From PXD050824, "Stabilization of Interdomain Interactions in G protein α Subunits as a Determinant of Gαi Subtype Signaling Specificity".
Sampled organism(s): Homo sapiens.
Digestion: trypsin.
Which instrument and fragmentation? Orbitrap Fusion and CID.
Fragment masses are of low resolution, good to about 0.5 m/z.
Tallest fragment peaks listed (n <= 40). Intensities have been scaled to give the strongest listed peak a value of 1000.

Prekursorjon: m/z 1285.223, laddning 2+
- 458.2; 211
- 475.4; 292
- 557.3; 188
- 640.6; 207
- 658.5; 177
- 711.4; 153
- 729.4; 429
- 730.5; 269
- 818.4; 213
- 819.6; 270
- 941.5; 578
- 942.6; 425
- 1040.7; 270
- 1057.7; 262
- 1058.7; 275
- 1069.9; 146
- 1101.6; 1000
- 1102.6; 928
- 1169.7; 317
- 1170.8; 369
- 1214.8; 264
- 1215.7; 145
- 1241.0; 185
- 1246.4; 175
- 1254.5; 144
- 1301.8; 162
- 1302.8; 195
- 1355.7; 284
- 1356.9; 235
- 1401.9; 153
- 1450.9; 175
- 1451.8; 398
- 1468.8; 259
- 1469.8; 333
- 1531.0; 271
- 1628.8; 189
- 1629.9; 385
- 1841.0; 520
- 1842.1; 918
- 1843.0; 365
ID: [+229.1629]-VEVTAPDVEVSLPSVEVDVK[+229.1629]
Chance of being right: 99%
Modifications: a TMT 6/10/11-plex tag on the N-terminus and a TMT 6/10/11-plex tag on K20
Molecular formula: C109[13C]8H195N23[15N]2O38
Theoretical neutral mass: 2568.4304 Da
Share of listed intensity explained: 53%
Cleavages seen: 12 of 19
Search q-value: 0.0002
Protein: Protein AHNAK2 (AHNAK2, Q8IVF2)
Protein positions: 2270-2289
Species: Homo sapiens
Order taken from the database: V1-E2, P6-D7, P13-V15, E16-D18, V19-K20
Annotation:
- 458.2; 211 "b2"
- 475.4; 292 "y2"
- 557.3; 188 "b3"
- 640.6; 207 "b4-18"
- 658.5; 177 "b4"
- 711.4; 153 "b5-18"
- 729.4; 429 "b5"
- 730.5; 269 "unassigned"
- 818.4; 213 "y5"
- 819.6; 270 "unassigned"
- 941.5; 578 "b7"
- 942.6; 425 "b7+i"
- 1040.7; 270 "b8"
- 1057.7; 262 "unassigned"
- 1058.7; 275 "unassigned"
- 1069.9; 146 "unassigned"
- 1101.6; 1000 "y8"
- 1102.6; 928 "unassigned"
- 1169.7; 317 "b9"
- 1170.8; 369 "unassigned"
- 1214.8; 264 "y9"
- 1215.7; 145 "y9+i"
- 1241.0; 185 "unassigned"
- 1246.4; 175 "unassigned"
- 1254.5; 144 "unassigned"
- 1301.8; 162 "y10"
- 1302.8; 195 "unassigned"
- 1355.7; 284 "b11"
- 1356.9; 235 "b11+i"
- 1401.9; 153 "unassigned"
- 1450.9; 175 "b12-18"
- 1451.8; 398 "unassigned"
- 1468.8; 259 "b12"
- 1469.8; 333 "unassigned"
- 1531.0; 271 "unassigned"
- 1628.8; 189 "y13"
- 1629.9; 385 "unassigned"
- 1841.0; 520 "y15"
- 1842.1; 918 "unassigned"
- 1843.0; 365 "unassigned"